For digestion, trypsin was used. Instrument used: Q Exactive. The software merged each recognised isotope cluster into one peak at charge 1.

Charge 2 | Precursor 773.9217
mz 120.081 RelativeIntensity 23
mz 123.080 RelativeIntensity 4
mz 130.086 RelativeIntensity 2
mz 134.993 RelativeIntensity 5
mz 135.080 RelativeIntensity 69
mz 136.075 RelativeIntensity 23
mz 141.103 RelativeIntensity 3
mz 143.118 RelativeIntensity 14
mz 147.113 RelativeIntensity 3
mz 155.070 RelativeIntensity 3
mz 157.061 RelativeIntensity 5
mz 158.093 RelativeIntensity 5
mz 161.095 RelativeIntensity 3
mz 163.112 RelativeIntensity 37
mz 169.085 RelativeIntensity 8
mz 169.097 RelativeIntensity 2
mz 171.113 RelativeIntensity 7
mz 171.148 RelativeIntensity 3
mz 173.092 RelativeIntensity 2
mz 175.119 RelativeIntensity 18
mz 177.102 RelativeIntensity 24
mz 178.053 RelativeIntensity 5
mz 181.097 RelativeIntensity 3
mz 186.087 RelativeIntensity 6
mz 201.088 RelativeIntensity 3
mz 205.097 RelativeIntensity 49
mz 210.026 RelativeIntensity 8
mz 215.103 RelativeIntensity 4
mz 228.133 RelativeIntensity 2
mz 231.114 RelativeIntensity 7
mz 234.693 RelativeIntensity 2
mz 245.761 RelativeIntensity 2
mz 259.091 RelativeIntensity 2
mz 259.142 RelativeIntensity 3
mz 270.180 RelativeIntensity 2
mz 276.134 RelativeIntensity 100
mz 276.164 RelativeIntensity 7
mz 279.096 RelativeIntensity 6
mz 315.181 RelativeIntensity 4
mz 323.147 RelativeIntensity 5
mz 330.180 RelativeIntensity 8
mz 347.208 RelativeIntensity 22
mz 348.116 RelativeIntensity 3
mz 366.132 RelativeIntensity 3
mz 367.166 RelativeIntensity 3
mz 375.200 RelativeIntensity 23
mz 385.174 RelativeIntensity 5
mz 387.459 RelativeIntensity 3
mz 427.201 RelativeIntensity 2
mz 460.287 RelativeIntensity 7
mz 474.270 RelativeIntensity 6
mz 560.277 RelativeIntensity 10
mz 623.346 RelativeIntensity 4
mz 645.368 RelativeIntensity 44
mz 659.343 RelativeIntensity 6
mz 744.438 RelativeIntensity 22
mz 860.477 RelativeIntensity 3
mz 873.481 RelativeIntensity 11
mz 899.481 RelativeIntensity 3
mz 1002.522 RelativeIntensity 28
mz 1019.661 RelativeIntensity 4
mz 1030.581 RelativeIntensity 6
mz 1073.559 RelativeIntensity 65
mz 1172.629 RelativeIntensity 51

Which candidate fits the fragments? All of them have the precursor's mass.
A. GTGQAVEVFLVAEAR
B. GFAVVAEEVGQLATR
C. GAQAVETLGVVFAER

B. Matches among the b and y ions: 4 for A, 14 for B and 3 for C.

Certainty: 90%
Peak labels: 120.081 immonium F; 143.118 int. AV-CO; 158.093 y1-NH3; 171.113 int. AV; 173.092 int. AT; 175.119 y1; 177.102 a2; 186.087 int. GQ; 201.088 int. AE; 205.097 b2; 259.091 int. EE; 259.142 y2-NH3; 270.180 int. AVV; 276.134 b3; 276.164 y2; 330.180 y3-NH3; 347.208 y3; 375.200 b4; 460.287 y4; 474.270 b5; 645.368 y6; 744.438 y7; 873.481 y8; 1002.522 y9; 1073.559 y10; 1172.629 y11